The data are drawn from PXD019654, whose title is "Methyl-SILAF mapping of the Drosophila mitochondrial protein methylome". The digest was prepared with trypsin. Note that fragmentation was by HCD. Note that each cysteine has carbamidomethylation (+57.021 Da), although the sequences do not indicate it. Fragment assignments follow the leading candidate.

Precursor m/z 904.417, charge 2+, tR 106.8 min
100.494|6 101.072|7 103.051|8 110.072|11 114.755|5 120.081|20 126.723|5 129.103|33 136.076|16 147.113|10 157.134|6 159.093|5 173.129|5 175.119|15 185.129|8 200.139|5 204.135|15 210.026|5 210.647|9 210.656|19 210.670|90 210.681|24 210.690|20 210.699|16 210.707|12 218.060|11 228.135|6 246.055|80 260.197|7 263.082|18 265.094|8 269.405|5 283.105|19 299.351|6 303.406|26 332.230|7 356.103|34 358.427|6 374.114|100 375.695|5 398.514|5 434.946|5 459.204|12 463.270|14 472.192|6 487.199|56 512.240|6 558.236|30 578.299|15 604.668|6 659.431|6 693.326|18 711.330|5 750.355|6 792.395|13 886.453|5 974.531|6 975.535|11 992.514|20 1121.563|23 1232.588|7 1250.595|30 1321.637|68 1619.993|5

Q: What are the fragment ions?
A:
y(1) +K 147.113
y(2) +G 204.135
y(3) +K 332.230
y(4) +M 463.270
y(5) +D 578.299
y(6) +D 693.326
y(7) +V 792.395
y(9) +SL 992.514
y(10) +E 1121.563
y(11) +E 1250.595
y(12) +A 1321.637
b(2) +[+27.9949]-GC 246.055
b(3) +Q 374.114
b(4) +I 487.199
b(5) +A 558.236
y(1)-18 129.103
y(11)-18 1232.588
b(3)-18 356.103
a(2) 218.060
a(4) 459.204
int(IA-28) 157.134
int(IA) 185.129
imm(Q) 101.072

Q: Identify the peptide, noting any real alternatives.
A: [+27.9949]-GCQIAEESLVDDMKGK 0.90

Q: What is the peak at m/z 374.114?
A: mz=374.114; ion=b(3); description=the first 3 residues (GCQ), charge 1+

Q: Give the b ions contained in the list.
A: b2, b3, b4 and b5.

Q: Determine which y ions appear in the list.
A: y1, y2, y3, y4, y5, y6, y7, y9, y10, y11 and y12.